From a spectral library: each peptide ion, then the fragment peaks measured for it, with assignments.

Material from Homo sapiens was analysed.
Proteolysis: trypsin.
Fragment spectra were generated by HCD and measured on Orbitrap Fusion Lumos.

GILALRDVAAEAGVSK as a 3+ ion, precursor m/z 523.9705
136.0756	3	?
143.0814	2	internal AA
143.1177	55	a2
144.0654	4	?
147.1127	4	y1
155.0813	2	?
169.1331	2	?
171.0761	2	?
171.1126	12	b2
173.0920	2	internal AE-CO
175.1186	3	?
178.2390	9	?
178.2439	29	?
189.0867	12	?
197.1283	3	?
199.0709	5	?
199.1802	5	internal IL-CO
201.0869	2	internal AE
201.1230	3	?
215.1388	2	?
216.1341	2	y2-H2O
217.0816	8	?
223.1075	2	?
226.1183	2	?
227.1748	2	internal IL
232.1400	3	?
234.1445	15	y2
239.1750	2	?
256.0924	24	?
258.1444	2	?
272.1238	2	internal AAE
274.1029	11	?
284.1967	7	b3
320.7107	2	?
341.1818	2	?
355.2339	2	b4
359.1922	11	?
387.1870	7	?
390.2343	6	y4
405.7632	4	?
432.2561	10	?
436.1819	3	?
461.2712	14	y5
470.2662	2	?
491.7547	2	?
494.2646	16	?
496.2614	4	?
498.7771	2	?
507.2313	2	?
517.9682	2	precursor-H2O+++
537.2870	2	?
547.2830	24	?
551.7956	3	y11++
555.3250	2	?
569.3391	2	?
572.3031	2	y6-H2O
586.3685	2	?
590.3138	8	y6
608.3376	24	y12++
626.3614	3	?
634.8510	3	y13-H2O++
640.4143	2	?
642.3582	2	?
643.3421	2	y7-H2O
643.8560	66	y13++
650.7879	2	?
660.3668	60	b14-NH3++
661.3490	9	y7
668.4088	5	?
671.8640	8	?
678.8896	3	?
691.3918	2	y14-H2O++
693.2948	4	?
700.3978	100	y14++
725.4307	2	?
728.8754	2	?
728.9078	2	?
732.3875	8	y8
735.3403	2	?
735.8403	3	?
739.4451	10	b7
773.4504	6	?
774.4178	2	?
796.4670	4	?
810.4826	3	?
810.5195	2	a8
826.4415	2	?
830.4719	26	?
838.5145	4	b8
881.5544	2	a9
883.4610	2	?
909.5502	4	b9
939.5250	4	?
954.4993	3	?
980.5894	2	b10
1053.5690	3	?
1067.5828	6	?
1138.6552	2	?
1166.6506	5	?
1253.6823	2	?
Reliability: secure, 99%

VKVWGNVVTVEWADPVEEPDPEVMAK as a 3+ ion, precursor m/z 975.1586
159.0914	51	imm(W)
169.1333	42	internal PV-CO
171.0762	16	?
171.1126	8	?
173.1281	9	?
175.1187	9	?
178.2394	37	?
178.2445	44	?
185.0919	7	internal DP-CO
186.1233	7	?
188.1023	8	?
197.1282	21	internal PV
199.1075	7	?
201.1230	12	y2-NH3
213.0867	14	internal DP
218.1498	12	y2
226.1185	7	?
228.1702	6	b2
229.1179	13	internal VE
230.1134	6	?
249.1229	9	?
256.1653	6	?
259.0921	7	internal EE
277.1180	17	?
298.1180	9	?
312.1549	9	internal DPV
326.1707	26	internal PVE
330.1656	8	internal TVE
349.1902	23	y3
369.1549	9	?
370.2079	7	internal GNVV
373.1505	11	internal WAD
441.1983	11	internal DPVE
443.7195	7	y8++
448.2581	14	y4
455.2129	28	internal PVEE
478.7503	9	?
483.2805	6	b9-H2O++
502.1928	6	internal EWAD
538.2505	13	internal PDPEV
546.2733	7	?
556.2863	7	?
571.2432	8	?
643.3661	14	?
667.2902	9	internal PVEEPD
670.8226	15	y12++
671.3238	24	y12++ isotope
674.3533	100	y6
699.8814	9	?
734.3817	25	?
761.5985	6	?
766.4219	6	b7-NH3
783.4503	21	b7
789.3833	6	y7
807.4271	6	?
847.4652	17	?
855.4461	24	?
882.5192	19	b8
886.4322	93	y8
893.3857	10	?
956.4921	12	?
956.6385	6	?
958.4199	6	?
962.4918	16	?
967.4948	6	?
969.9336	7	?
973.1121	9	?
983.5664	17	b9
997.4635	8	y9-H2O
1015.4738	24	y9
1060.4683	8	?
1075.5803	8	?
1082.6333	28	b10
1085.5342	7	?
1088.8318	6	?
1144.5154	40	y10
1145.5197	47	y10 isotope
1150.5288	9	?
1165.5824	8	?
1189.6183	9	?
1211.6760	38	b11
1243.5848	18	y11
1258.5878	9	?
1260.6007	7	?
1261.6028	8	?
1318.6570	10	?
1323.6193	7	y12-NH3
1340.6381	50	y12
1341.6401	59	y12 isotope
1350.9501	7	?
1375.6847	18	?
1455.6642	20	y13
1456.6660	23	y13 isotope
1459.6641	6	?
1518.6979	7	?
1526.6991	8	y14
1561.7427	16	?
1583.8182	23	b14
1584.8192	37	b14 isotope
1911.8975	7	?
Reliability: secure, 99%